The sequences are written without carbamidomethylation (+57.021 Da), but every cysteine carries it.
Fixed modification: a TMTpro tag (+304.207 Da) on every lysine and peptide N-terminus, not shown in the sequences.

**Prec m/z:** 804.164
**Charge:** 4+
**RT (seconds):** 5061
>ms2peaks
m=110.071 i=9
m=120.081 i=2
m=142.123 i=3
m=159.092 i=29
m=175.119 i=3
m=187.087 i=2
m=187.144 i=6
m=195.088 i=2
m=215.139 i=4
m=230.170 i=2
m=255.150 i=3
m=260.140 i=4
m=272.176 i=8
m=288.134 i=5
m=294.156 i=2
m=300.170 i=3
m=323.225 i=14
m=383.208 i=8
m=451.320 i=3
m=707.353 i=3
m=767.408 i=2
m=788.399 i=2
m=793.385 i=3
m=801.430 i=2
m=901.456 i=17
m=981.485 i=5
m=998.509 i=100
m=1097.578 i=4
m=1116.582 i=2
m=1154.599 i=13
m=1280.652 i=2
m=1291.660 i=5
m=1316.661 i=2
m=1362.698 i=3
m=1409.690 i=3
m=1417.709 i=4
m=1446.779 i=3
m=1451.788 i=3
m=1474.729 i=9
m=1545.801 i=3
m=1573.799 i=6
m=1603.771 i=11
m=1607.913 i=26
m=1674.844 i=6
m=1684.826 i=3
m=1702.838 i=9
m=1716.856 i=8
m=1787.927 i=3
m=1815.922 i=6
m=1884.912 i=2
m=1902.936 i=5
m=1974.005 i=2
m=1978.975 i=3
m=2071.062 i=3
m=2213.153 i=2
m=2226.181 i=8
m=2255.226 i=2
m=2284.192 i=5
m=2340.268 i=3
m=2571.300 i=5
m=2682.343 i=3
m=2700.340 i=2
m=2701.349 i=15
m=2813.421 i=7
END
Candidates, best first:
#1 ITWLEGTEASLSCVAHGVPPPSVSCVR: probable, 90%
Chemical formula: C134[13C]7H226N36[15N]2O43S2 | Calculated monoisotopic mass: 3212.6283 Da | Cleavages seen: 8 of 26 | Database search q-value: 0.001 | Measured neutral mass: 3212.627 Da
Identified fragments: 175.119 (y1+ +R) | 707.353 (y6+) | 901.456 (y8+ +PP) | 998.509 (y9+ +P) | 1097.578 (y10+ +V) | 1154.599 (y11+ +G) | 1291.660 (y12+ +H) | 1362.698 (y13+ +A) | 981.485 (y9-NH3+) | 1603.771 (y15-H2O+) | 195.088 (int(HG)) | 260.140 (int(TW-CO)) | 272.176 (int(WL-CO)) | 288.134 (int(TW)) | 294.156 (int(HGV)) | 300.170 (int(WL)) | 110.071 (Imm-H) | 159.092 (Imm-W)

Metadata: Organism of origin: Rattus norvegicus. Experimental condition: material: hippocampus; time: young adult (8 weeks old at start); tmt mix: ethanol gavage and water gavage rats; fraction: 6. The peptides result from digestion with trypsin. Instrument | Q Exactive HF.